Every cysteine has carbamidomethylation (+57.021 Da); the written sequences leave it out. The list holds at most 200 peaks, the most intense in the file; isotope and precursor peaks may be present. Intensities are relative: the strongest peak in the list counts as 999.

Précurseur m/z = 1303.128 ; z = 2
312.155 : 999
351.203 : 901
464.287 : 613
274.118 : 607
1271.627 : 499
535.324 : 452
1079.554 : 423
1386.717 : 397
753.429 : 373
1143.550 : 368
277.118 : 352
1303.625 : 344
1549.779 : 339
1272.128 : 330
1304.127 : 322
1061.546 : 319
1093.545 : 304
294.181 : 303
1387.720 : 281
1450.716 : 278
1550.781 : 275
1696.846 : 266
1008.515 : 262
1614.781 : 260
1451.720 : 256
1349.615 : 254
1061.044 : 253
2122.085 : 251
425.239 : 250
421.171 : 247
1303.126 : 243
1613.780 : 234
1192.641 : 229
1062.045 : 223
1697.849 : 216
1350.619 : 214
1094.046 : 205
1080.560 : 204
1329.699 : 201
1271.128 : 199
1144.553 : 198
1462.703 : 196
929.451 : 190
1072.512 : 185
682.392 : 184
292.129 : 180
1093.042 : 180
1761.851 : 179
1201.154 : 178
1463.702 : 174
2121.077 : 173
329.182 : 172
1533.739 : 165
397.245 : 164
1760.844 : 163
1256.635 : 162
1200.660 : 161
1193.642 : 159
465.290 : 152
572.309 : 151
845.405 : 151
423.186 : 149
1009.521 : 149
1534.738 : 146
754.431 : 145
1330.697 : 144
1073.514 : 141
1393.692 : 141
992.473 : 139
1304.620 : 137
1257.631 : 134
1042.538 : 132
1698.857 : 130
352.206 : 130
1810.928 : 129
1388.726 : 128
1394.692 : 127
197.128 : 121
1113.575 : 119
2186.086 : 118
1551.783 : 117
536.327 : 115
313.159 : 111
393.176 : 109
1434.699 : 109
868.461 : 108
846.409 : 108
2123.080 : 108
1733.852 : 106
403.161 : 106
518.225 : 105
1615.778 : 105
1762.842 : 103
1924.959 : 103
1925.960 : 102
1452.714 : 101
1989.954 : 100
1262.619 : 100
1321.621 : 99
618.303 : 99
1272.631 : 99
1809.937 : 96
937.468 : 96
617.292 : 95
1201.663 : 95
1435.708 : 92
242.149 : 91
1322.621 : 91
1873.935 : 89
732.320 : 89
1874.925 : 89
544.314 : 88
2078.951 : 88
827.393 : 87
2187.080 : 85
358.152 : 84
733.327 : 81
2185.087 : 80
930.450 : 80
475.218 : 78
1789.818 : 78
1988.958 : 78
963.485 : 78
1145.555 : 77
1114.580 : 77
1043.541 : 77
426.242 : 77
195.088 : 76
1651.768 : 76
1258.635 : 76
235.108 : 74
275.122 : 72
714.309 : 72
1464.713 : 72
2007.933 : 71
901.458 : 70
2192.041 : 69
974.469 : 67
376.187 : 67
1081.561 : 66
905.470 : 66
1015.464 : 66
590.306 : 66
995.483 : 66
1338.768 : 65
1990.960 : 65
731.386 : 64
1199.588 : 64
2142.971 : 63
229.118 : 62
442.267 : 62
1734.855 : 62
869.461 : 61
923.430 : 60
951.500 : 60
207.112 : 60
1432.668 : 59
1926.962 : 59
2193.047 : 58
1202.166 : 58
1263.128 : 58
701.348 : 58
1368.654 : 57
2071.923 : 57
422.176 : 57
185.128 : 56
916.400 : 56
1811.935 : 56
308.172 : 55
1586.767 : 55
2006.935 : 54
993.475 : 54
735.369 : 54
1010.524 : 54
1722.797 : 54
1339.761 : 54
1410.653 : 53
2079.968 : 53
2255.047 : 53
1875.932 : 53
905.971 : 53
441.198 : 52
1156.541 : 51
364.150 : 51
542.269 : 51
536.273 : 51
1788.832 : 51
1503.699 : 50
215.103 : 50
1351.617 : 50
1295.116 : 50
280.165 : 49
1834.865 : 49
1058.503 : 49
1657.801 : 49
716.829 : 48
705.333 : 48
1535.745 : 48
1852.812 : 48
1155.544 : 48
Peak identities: 294.181 is y2 +FK; 351.203 is y3 +G; 464.287 is y4 +L; 535.324 is y5 +A; 682.392 is y6 +F; 753.429 is y7 +A; 868.461 is y8 +D; 1072.512 is y10 +GM[+15.9949]; 1143.550 is y11 +A; 1256.635 is y12 +I; 1393.692 is y13 +H; 1450.716 is y14 +G; 1613.780 is y15 +Y; 1760.844 is y16 +F; 1873.935 is y17 +L; 937.468 is y17 2+; 1988.958 is y18 +D; 2185.087 is y20 +PV; 1093.042 is y20 2+; 292.129 is b3 +GSF; 421.171 is b4 +E; 518.225 is b5 +P; 617.292 is b6 +V; 732.320 is b7 +D; 845.405 is b8 +L; 992.473 is b9 +F; 1155.544 is b10 +Y; 1349.615 is b12 +GH; 1462.703 is b13 +I; 1533.739 is b14 +A; 1852.812 is b17 +GM[+15.9949]D; 2255.047 is b21; 1156.541 is b22 2+ +G; 951.500 is y9-CH4SO; 1008.515 is y10-CH4SO; 1079.554 is y11-CH4SO; 1192.641 is y12-CH4SO; 1329.699 is y13-CH4SO; 1386.717 is y14-CH4SO; 1549.779 is y15-CH4SO; 1696.846 is y16-CH4SO; 1809.937 is y17-CH4SO; 905.470 is y17-CH4SO 2+; 1924.959 is y18-CH4SO; 2121.077 is y20-CH4SO; 1061.044 is y20-CH4SO 2+; 274.118 is b3-H2O; 403.161 is b4-H2O; 714.309 is b7-H2O; 827.393 is b8-H2O; 974.469 is b9-H2O; 1788.832 is b17-CH4SO; 2006.935 is b19-CH4SO; 393.176 is a4; 1321.621 is a12; 1434.699 is a13; 1271.128 is precursor-CH4SO 2+; 1303.126 is precursor 2+; 185.128 is int. IA; 195.088 is int. GH; 197.128 is int. PV; 207.112 is int. SF-CO; 215.103 is int. VD; 229.118 is int. DL; 235.108 is int. SF; 242.149 is int. IAG; 277.118 is int. FE; 308.172 is int. GHI; 312.155 is int. PVD; 358.152 is int. YGH; 364.150 is int. SFE; 376.187 is int. DLF; 425.239 is int. PVDL; 441.198 is int. EPVD; 572.309 is int. PVDLF; 735.369 is int. PVDLFY; 275.122 is b3-H2O isotope; 313.159 is int. PVD isotope; 352.206 is y3 isotope; 422.176 is b4 isotope; 426.242 is int. PVDL isotope; 465.290 is y4 isotope; 536.327 is y5 isotope; 733.327 is b7 isotope; 754.431 is y7 isotope; 846.409 is b8 isotope; 869.461 is y8 isotope; 905.971 is y17-CH4SO 2+ isotope; 993.475 is b9 isotope; 1009.521 is y10-CH4SO isotope; 1010.524 is y10-CH4SO 2nd isotope; 1061.546 is y20-CH4SO 2+ isotope; 1062.045 is y20-CH4SO 2+ 2nd isotope; 1073.514 is y10 isotope; 1080.560 is y11-CH4SO isotope; 1081.561 is y11-CH4SO 2nd isotope; 1093.545 is y20 2+ isotope; 1094.046 is y20 2+ 2nd isotope; 1144.553 is y11 isotope; 1145.555 is y11 2nd isotope; 1193.642 is y12-CH4SO isotope; 1257.631 is y12 isotope; 1258.635 is y12 2nd isotope; 1271.627 is precursor-CH4SO 2+ isotope; 1272.128 is precursor-CH4SO 2+ 2nd isotope; 1272.631 is precursor-CH4SO 2+ 3rd isotope; 1303.625 is precursor 2+ isotope; 1304.127 is precursor 2+ 2nd isotope; 1304.620 is precursor 2+ 3rd isotope; 1322.621 is a12 isotope; 1330.697 is y13-CH4SO isotope; 1350.619 is b12 isotope; 1351.617 is b12 2nd isotope; 1387.720 is y14-CH4SO isotope; 1388.726 is y14-CH4SO 2nd isotope; 1394.692 is y13 isotope; 1435.708 is a13 isotope; 1451.720 is y14 isotope; 1452.714 is y14 2nd isotope; 1463.702 is b13 isotope; 1464.713 is b13 2nd isotope; 1534.738 is b14 isotope; 1535.745 is b14 2nd isotope; 1550.781 is y15-CH4SO isotope; 1551.783 is y15-CH4SO 2nd isotope; 1614.781 is y15 isotope; 1615.778 is y15 2nd isotope; 1697.849 is y16-CH4SO isotope; 1698.857 is y16-CH4SO 2nd isotope; 1761.851 is y16 isotope; 1762.842 is y16 2nd isotope; 1810.928 is y17-CH4SO isotope; 1811.935 is y17-CH4SO 2nd isotope; 1874.925 is y17 isotope; 1875.932 is y17 2nd isotope; 1925.960 is y18-CH4SO isotope; 1926.962 is y18-CH4SO 2nd isotope; 1989.954 is y18 isotope; 1990.960 is y18 2nd isotope; 2007.933 is b19-CH4SO isotope; 2122.085 is y20-CH4SO isotope; 2123.080 is y20-CH4SO 2nd isotope; 2186.086 is y20 isotope; 2187.080 is y20 2nd isotope
Possible identities: {"GSFEPVDLFYGHIAGM[+15.9949]DAFALGFK": "99%"}
Chemical formula: C123H173N27O34S
Monoisotopic mass: 2604.2359 Da
Bond coverage: 19 of 23
Species: Thermoclostridium stercorarium
Residues whose order the peaks leave open: G1-F3, G15-M16, F23-K24

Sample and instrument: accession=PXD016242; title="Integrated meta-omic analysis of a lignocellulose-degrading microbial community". Protease: trypsin. Instrument used: Q Exactive. Fragmentation used: HCD.